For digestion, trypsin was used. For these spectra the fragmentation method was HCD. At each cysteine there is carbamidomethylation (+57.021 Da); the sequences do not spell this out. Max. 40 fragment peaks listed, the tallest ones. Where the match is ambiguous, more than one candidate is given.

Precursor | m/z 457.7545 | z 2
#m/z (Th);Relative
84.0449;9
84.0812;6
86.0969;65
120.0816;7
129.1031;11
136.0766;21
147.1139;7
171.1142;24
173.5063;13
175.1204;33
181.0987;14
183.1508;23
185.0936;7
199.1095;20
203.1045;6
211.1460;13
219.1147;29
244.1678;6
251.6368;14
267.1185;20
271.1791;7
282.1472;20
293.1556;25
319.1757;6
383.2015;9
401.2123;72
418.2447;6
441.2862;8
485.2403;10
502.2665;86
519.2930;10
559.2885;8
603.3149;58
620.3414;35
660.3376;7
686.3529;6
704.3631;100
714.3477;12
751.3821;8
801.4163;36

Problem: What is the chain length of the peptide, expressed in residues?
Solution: A total of 8 residues.

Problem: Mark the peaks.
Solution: 175.1204: y1 +R | 502.2665: y4 +PTE | 251.6368: y4^2 | 603.3149: y5 +T | 704.3631: y6 +T | 801.4163: y7 +P | 401.2123: y7^2 | 211.1460: b2 +LP | 485.2403: y4-NH3 | 293.1556: y5-H2O^2 | 686.3529: y6-H2O | 183.1508: a2 | 171.1142: int. PT-CO | 181.0987: int. PT-H2O | 185.0936: int. TT-H2O | 199.1095: int. PT | 203.1045: int. TT | 84.0449: E-H2O immonium | 86.0969: L/I immonium

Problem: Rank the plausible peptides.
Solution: LPTTPTER (prob. 99%)

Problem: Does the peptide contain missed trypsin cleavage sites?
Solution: Count: 0.

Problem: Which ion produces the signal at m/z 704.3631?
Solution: The peak at m/z 704.3631 comes from y6, that is, the last 6 residues (TTPTER), charge 1+.

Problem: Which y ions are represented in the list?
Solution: y1, y4, y5, y6 and y7.